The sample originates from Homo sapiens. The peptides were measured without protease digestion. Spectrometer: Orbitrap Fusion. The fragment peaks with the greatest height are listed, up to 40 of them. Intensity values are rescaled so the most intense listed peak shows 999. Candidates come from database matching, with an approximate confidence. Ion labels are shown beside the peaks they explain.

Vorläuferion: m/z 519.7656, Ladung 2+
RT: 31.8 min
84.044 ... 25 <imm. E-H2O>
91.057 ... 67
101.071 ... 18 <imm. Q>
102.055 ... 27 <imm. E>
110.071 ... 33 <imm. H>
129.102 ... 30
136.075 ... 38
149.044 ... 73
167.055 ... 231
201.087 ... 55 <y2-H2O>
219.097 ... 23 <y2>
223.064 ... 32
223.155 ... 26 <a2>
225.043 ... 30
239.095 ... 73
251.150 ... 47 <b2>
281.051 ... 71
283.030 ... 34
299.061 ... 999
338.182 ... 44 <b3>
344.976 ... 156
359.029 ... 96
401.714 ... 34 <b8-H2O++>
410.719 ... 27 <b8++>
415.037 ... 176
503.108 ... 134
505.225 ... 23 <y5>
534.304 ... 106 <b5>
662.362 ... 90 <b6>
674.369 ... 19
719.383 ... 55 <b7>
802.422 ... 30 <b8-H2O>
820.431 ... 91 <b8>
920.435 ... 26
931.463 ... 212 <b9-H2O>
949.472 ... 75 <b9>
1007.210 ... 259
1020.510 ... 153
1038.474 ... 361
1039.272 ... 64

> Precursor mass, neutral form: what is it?
The value is 1037.517 Da, the product of (m/z − 1.00728) and 2.

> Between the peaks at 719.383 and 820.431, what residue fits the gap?
The match is threonine (T): gap 101.048, residue mass 101.048.

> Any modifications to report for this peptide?
No, nothing to report.

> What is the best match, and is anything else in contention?
HLSPVQGTEA
Posterior probability: 99%

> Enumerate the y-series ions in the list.
y2 and y5.

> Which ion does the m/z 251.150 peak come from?
The peak at m/z 251.150 is the ion b2, which here means the first 2 residues (HL), charge 1+.

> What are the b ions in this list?
b2, b3, b5, b6, b7, b8 and b9.

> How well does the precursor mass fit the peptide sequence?
Calculation gives m/z 519.7644, hence an error of +2.4 ppm.